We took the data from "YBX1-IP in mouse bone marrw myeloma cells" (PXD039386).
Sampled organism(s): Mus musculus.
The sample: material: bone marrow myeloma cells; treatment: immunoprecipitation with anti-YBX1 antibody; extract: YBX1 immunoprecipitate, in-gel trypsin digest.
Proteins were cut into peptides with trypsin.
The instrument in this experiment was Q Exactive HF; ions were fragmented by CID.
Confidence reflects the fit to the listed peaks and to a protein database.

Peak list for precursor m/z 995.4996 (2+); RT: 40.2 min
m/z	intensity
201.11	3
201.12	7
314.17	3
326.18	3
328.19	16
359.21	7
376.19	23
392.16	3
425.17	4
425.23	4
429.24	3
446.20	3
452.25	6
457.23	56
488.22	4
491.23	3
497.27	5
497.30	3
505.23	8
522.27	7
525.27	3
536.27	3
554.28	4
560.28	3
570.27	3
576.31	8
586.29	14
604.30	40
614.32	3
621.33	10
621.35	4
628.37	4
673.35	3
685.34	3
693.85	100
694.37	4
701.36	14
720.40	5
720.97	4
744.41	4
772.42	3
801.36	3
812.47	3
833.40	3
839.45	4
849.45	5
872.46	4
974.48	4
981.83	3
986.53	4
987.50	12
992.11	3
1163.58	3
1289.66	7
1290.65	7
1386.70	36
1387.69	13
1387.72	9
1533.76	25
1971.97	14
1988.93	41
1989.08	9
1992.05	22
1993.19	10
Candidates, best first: {"DLVEFPPDDIEVVYSPR": "99%"}
Modified residues: none | Molecular formula: C91H136N20O30 | Calculated mass: 1988.9731 Da | Intensity explained: 62% | Bond coverage: 9 of 16 | Protein: Dedicator of cytokinesis protein 7 (Dock7, Q8R1A4) | Species: Mus musculus | Measured neutral mass: 1988.985 Da | Order not shown by the fragments: D1-V3, P7-I10, S15-R17
Fragment assignments:
201.11	3	?
201.12	7	a2
314.17	3	?
326.18	3	?
328.19	16	b3
359.21	7	y3
376.19	23	VEF internal
392.16	3	?
425.17	4	?
425.23	4	?
429.24	3	a4
446.20	3	?
452.25	6	?
457.23	56	b4
488.22	4	?
491.23	3	?
497.27	5	?
497.30	3	?
505.23	8	y4-17
522.27	7	y4
525.27	3	?
536.27	3	?
554.28	4	?
560.28	3	?
570.27	3	?
576.31	8	a5
586.29	14	b5-18
604.30	40	b5
614.32	3	?
621.33	10	y5
621.35	4	?
628.37	4	?
673.35	3	?
685.34	3	y12-17^2
693.85	100	y12^2
694.37	4	?
701.36	14	b6
720.40	5	y6
720.97	4	?
744.41	4	?
772.42	3	?
801.36	3	?
812.47	3	?
833.40	3	?
839.45	4	?
849.45	5	y7
872.46	4	?
974.48	4	?
981.83	3	?
986.53	4	?
987.50	12	?
992.11	3	?
1163.58	3	?
1289.66	7	y11
1290.65	7	y11 iso1
1386.70	36	y12
1387.69	13	?
1387.72	9	?
1533.76	25	y13
1971.97	14	?
1988.93	41	?
1989.08	9	?
1992.05	22	?
1993.19	10	?